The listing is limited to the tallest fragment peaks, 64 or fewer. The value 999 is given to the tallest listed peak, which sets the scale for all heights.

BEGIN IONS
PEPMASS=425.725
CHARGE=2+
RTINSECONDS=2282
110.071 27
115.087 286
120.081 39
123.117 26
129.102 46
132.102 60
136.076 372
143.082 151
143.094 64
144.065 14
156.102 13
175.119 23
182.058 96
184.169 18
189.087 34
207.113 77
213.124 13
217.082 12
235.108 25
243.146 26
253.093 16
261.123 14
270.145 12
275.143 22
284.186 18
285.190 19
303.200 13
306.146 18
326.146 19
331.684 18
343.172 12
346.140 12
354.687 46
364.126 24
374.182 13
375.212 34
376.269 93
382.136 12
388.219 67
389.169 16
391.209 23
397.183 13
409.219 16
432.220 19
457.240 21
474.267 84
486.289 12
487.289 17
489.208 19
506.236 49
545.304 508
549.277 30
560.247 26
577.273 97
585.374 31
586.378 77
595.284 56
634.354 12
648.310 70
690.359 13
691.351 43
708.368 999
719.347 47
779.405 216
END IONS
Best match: AAYARDAL
Confidence in the match: near certain
PTMs: none
Cleavages seen: 6 of 7
Protein match: Unconventional myosin-Ic (MYO1C, O00159)
Protein positions: 374-381
Organism: Homo sapiens
Residues whose order the peaks leave open: R5-D6
Labelled peaks:
| m/z | ion |
|---|---|
| 708.368 | y6 |
| 545.304 | y5 |
| 136.076 | imm Y |
| 115.087 | a2 |
| 779.405 | y7 |
| 143.082 | b2 |
| 474.267 | y4 |
| 207.113 | int(AY-CO) |
| 648.310 | b6 |
| 132.102 | y1 |
| 506.236 | int(YARD) |
| 719.347 | b7 |
| 354.687 | y6++ |
| 691.351 | a7 |
| 235.108 | int(AY) |
| 391.209 | int(YAR) |
| 457.240 | y4-NH3 |
| 306.146 | b3 |
| 690.359 | y6-H2O |
| 343.172 | int(ARD) |

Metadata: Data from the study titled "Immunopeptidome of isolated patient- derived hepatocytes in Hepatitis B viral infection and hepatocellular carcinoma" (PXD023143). In terms of species, the sample is from Homo sapiens. Experimental condition: extract: HLA-I bound peptides (immunoprecipitation). The experiment did not involve protease digestion of the sample. Note that the data were acquired on Orbitrap Fusion Lumos with HCD fragmentation.